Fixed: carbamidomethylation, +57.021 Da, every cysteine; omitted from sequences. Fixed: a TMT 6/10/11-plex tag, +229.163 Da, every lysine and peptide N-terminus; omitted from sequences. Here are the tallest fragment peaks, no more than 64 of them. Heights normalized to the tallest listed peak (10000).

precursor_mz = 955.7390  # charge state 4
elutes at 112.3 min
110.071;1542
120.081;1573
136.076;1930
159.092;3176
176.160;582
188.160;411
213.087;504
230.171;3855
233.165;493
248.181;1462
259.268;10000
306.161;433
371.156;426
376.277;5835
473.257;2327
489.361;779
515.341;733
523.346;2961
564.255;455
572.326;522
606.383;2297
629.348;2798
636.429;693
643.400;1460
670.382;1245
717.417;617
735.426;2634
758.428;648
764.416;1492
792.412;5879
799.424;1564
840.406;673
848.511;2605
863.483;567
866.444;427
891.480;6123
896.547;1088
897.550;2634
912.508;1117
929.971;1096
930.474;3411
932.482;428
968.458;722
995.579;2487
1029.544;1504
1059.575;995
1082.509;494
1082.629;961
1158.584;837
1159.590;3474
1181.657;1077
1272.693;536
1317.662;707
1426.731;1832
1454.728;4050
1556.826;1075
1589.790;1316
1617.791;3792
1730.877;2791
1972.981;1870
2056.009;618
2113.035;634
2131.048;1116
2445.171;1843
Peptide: AGDVGYVPSNAGHYIQNTGTETLWFLEM[+15.9949]FK [fairly confident]
Mods: oxidation on M28; Formula: C169[13C]8H261N39[15N]2O51S; Theoretical neutral mass: 3818.9020 Da; Intensity explained: 68%; Cleavages seen: 18 of 29; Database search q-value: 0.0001; Species: Bacillus subtilis; Observed mass: 3818.927 Da; Order not fixed by the main ion series: A1-D3, P8-G12, T18-G19, T20-W24
Peak identities:
110.071;1542 immonium H
120.081;1573 immonium F
136.076;1930 immonium Y
159.092;3176 immonium W
176.160;582 ?
188.160;411 ?
213.087;504 ?
230.171;3855 intact tag
233.165;493 ?
248.181;1462 ?
259.268;10000 ?
306.161;433 ?
371.156;426 ?
376.277;5835 y(1)
473.257;2327 b(3)
489.361;779 ?
515.341;733 ?
523.346;2961 y(2)
564.255;455 internal-PSNAGH
572.326;522 b(4)
606.383;2297 y(3)-CH4SO
629.348;2798 b(5)
636.429;693 ?
643.400;1460 ?
670.382;1245 y(3)
717.417;617 ?
735.426;2634 y(4)-CH4SO
758.428;648 ?
764.416;1492 a(6)
792.412;5879 b(6)
799.424;1564 y(4)
840.406;673 ?
848.511;2605 y(5)-CH4SO
863.483;567 a(7)
866.444;427 ?
891.480;6123 b(7)
896.547;1088 ?
897.550;2634 ?
912.508;1117 y(5)
929.971;1096 b(16)++
930.474;3411 ?
932.482;428 ?
968.458;722 ?
995.579;2487 y(6)-CH4SO
1029.544;1504 ?
1059.575;995 y(6)
1082.509;494 ?
1082.629;961 ?
1158.584;837 ?
1159.590;3474 ?
1181.657;1077 y(7)-CH4SO
1272.693;536 ?
1317.662;707 b(12)
1426.731;1832 a(13)
1454.728;4050 b(13)
1556.826;1075 ?
1589.790;1316 a(14)
1617.791;3792 b(14)
1730.877;2791 b(15)
1972.981;1870 b(17)
2056.009;618 b(18)-H2O
2113.035;634 b(19)-H2O
2131.048;1116 b(19)
2445.171;1843 b(22)-NH3

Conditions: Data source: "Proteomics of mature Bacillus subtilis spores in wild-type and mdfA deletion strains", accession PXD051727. Sampled organism(s): Bacillus subtilis PY79. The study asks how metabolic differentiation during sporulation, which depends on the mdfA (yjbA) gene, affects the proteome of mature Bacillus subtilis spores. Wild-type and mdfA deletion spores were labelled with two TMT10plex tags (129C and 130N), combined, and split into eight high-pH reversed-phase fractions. Experimental condition: strain: PY79; material: mature spores; extract: high pH reversed-phase peptide fraction; fraction: 6. enzyme=trypsin. The instrument in this experiment was Orbitrap Fusion.